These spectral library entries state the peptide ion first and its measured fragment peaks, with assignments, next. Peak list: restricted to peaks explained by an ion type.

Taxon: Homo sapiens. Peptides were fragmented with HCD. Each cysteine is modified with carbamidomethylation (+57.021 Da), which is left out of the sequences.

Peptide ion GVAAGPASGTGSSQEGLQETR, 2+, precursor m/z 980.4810
129.10:16 "a2",
155.08:14 "int(GP)",
157.10:31 "b2",
175.12:19 "y1",
226.12:16 "int(AGP)",
228.14:69 "b3",
256.13:13 "int(PAS)",
271.18:14 "a4",
276.17:34 "y2",
297.16:15 "int(AAGP)",
299.18:14 "b4",
313.15:15 "int(GPAS)",
328.20:31 "a5",
356.20:25 "b5",
405.22:33 "y3",
533.27:37 "y4",
593.32:14 "b8-18",
611.32:16 "b8",
703.38:61 "y6",
802.89:16 "y16^2",
803.39:23 "y16^2+i",
831.40:24 "y17^2",
832.42:44 "y7",
960.48:13 "y8",
1047.52:33 "y9",
1134.56:29 "y10",
1191.58:64 "y11",
1292.63:37 "y12",
1331.63:13 "y13-18",
1349.65:100 "y13",
1436.68:71 "y14",
1507.72:12 "y15",
1604.78:45 "y16",
1661.79:38 "y17"
ID confidence: very high, 99%

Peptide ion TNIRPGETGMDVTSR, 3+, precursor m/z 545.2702
155.08:6 "int(PG)",
175.12:15 "y1",
199.07:5 "b2-17",
216.10:31 "b2",
245.12:6 "y2-17",
262.15:10 "y2",
270.19:5 "int(IR)",
284.12:8 "int(PGE)",
346.17:5 "y3-17",
363.20:50 "y3",
462.27:75 "y4",
463.74:5 "b9^2",
468.26:9 "b4-17",
485.28:19 "b4",
575.26:5 "y11^2",
577.29:100 "y5",
644.80:6 "y12-17^2",
653.31:18 "y12^2",
700.85:9 "y13-18^2",
708.33:22 "y6",
709.86:49 "y13^2",
740.41:5 "a7",
751.38:7 "b7-17",
758.37:5 "y14-17^2",
765.36:29 "y7",
766.88:13 "y14^2",
767.38:14 "y14^2+i",
768.40:23 "b7",
866.41:9 "y8",
909.45:6 "b9-17",
926.47:21 "b9",
1149.52:6 "y11"
ID confidence: very high, 99%

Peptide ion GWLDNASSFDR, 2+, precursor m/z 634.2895
120.08:2 "imm. F",
159.09:7 "imm. W",
175.12:16 "y1",
201.12:3 "int(LD-28)",
216.11:41 "a2",
229.12:5 "int(LD)",
244.11:100 "b2",
290.14:3 "y2",
343.16:3 "int(LDN)",
357.19:6 "b3",
414.20:2 "int(LDNA)",
415.20:3 "int(WLD)",
437.21:6 "y3",
472.22:2 "b4",
524.25:14 "y4",
569.23:5 "b5-17",
593.26:2 "y5-18",
611.28:49 "y5",
625.78:2 "prec-17^2",
640.27:3 "b6-17",
682.31:26 "y6",
779.33:3 "y7-17",
796.36:39 "y7",
893.38:3 "y8-18",
894.36:8 "y8-17",
911.38:81 "y8",
1006.45:3 "y9-18",
1007.45:5 "y9-17",
1024.47:60 "y9"
ID confidence: very high, 99%